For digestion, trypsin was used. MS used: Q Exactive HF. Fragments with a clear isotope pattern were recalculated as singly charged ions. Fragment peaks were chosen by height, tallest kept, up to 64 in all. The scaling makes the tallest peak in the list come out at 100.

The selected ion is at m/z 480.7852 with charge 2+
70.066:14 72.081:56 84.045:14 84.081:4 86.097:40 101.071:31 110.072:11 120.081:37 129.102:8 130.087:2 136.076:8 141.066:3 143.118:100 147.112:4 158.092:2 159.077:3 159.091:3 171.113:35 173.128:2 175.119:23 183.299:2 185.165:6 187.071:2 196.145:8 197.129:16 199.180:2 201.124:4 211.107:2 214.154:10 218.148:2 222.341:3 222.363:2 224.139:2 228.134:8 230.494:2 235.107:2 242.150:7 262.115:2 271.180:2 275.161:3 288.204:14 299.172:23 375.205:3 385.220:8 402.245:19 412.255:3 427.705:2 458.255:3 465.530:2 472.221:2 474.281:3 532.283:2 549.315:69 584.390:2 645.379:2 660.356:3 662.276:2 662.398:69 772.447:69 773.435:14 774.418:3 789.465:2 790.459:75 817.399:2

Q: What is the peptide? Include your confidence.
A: AVQLFNLR
Match confidence: near certain

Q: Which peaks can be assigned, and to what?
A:
- 72.081: immonium V
- 84.045: immonium Q-17
- 86.097: immonium L/I
- 101.071: immonium Q
- 120.081: immonium F
- 143.118: a2
- 158.092: y1-17
- 171.113: b2
- 175.119: y1
- 214.154: internal-QL-28
- 228.134: internal-VQ
- 242.150: internal-QL
- 271.180: a3
- 275.161: y4^2+
- 288.204: y2
- 299.172: b3
- 375.205: internal-LFN
- 385.220: y3-17
- 402.245: y3
- 412.255: b4
- 532.283: y4-17
- 549.315: y4
- 645.379: y5-17
- 662.398: y5
- 773.435: y6-17
- 790.459: y6